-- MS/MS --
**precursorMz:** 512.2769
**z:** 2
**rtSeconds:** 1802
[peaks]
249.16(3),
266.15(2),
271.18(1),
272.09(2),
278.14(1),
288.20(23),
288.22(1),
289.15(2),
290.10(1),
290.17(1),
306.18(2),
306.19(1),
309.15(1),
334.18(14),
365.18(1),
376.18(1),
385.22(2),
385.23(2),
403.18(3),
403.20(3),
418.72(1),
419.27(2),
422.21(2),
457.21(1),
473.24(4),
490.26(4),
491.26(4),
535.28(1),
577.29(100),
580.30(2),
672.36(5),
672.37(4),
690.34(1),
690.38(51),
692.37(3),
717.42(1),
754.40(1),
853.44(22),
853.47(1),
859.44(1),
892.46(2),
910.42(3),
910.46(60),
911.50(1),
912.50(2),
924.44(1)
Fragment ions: y2 +LR = 288.20 | y4 +SD = 490.26 | y5 +S = 577.29 | y5++ = 289.15 | y6 +I = 690.38 | y7 +Y = 853.44 | y8 +G = 910.46 | b3 +IGY = 334.18 | y2-NH3 = 271.18 | y3-H2O = 385.22 | y4-NH3 = 473.24 | y6-H2O = 672.37 | a3 = 306.18 | SSD-H2O internal = 272.09 | SSD internal = 290.10 | ISSD internal = 403.18
Potential peptides:
  IGYISSDLR [secure]
Molecular formula: C45H74N12O15; Calculated mass: 1022.5397 Da; Precursor mass error: -0.4 ppm; Matched intensity: 85%; Species: Caulobacter vibrioides; Neutral mass: 1022.539 Da

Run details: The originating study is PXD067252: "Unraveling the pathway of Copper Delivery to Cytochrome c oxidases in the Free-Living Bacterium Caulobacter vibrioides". Sample species: Caulobacter vibrioides NA1000. Sample details: strain: NA1000; material: whole cells. The digest was prepared with trypsin. Mass spectrometer: timsTOF Pro.